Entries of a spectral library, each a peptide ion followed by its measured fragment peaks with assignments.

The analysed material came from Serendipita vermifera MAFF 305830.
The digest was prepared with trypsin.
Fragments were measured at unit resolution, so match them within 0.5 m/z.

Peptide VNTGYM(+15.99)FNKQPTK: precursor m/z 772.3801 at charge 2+
BEGIN PEAKS
345.3=4 [y3]
456.6=2
473.3=2 [y4]
555.6=1
601.5=2
633.7=2
634.6=3
659.2=4
665.9=4 [y11^2]
666.9=6
672.1=1
682.3=2
708.4=2
714.0=2
719.3=2
723.1=5 [y12^2]
723.9=2
728.9=3
731.7=5
732.5=7
737.1=1
740.7=100
741.6=14
750.9=2
754.5=6
755.4=8
762.8=3
763.4=3 [prec-H2O^2]
764.0=17
764.6=5
862.5=3 [y7]
881.3=2
927.9=2
943.3=1
1117.8=2
1181.1=1
1181.7=2
1182.5=2 [b10-NH3]
1199.4=3 [b10]
1200.5=2 [b10 13C]
END PEAKS
Conf.: near certain

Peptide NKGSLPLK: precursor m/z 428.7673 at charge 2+
BEGIN PEAKS
129.1=6 [y1-H2O]
165.1=3
198.0=6
208.7=4
209.3=5
225.2=7 [b2-H2O]
226.3=13
243.3=4
244.3=4
309.2=14
319.1=5
341.1=9
357.2=6 [y3]
359.0=6
363.3=3
371.8=10 [y7^2]
372.5=4
373.4=3
374.6=3
376.7=7
379.0=5
386.8=5
392.4=4
393.2=21
401.6=4
402.9=16
411.2=35
412.0=17
414.4=3
419.5=24
420.4=100
470.4=6 [y4]
500.3=4 [b5]
566.4=3
584.9=3
614.4=53 [y6]
615.6=20 [y6 13C]
670.6=3
710.4=6 [b7]
711.8=6
END PEAKS
Conf.: near certain

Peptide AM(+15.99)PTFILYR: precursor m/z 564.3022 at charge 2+
BEGIN PEAKS
202.1=5 [b2-NH3]
219.2=12 [b2]
338.3=2 [y2]
451.4=2 [y3]
455.5=10 [y7^2]
532.3=2
546.3=3 [b5-H2O]
547.5=3 [y4-NH3]
555.3=21 [prec-H2O^2]
556.0=5
677.3=2
711.5=2 [y5]
790.6=1 [b7]
812.5=1 [y6]
822.4=1
891.6=4 [y7-H2O]
892.6=1
909.6=100 [y7]
910.6=17 [y7 13C]
END PEAKS
Conf.: near certain

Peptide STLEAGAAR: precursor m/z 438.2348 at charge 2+
BEGIN PEAKS
143.1=2
189.2=7 [b2]
239.1=2
243.1=5
246.2=5 [y2]
284.3=14 [b3-H2O]
301.9=3
314.4=2
317.3=7 [y3]
318.0=3
344.2=30 [y7^2]
345.0=3
374.1=52 [y4]
375.4=2
389.9=5
393.2=2
395.0=4
401.9=6
403.3=3 [a4]
407.7=7
413.2=12 [b4-H2O]
416.4=11
420.2=9
428.8=6
429.4=100 [prec-H2O^2]
430.6=3
431.4=2
445.2=15 [y5]
466.3=4
484.3=6 [b5-H2O]
502.2=24 [b5]
523.3=3
574.2=43 [y6]
575.3=2 [y6 13C]
594.2=2
630.4=3 [b7]
683.4=2 [b8-H2O]
687.5=48 [y7]
688.6=2 [y7 13C]
701.2=2
END PEAKS
Conf.: near certain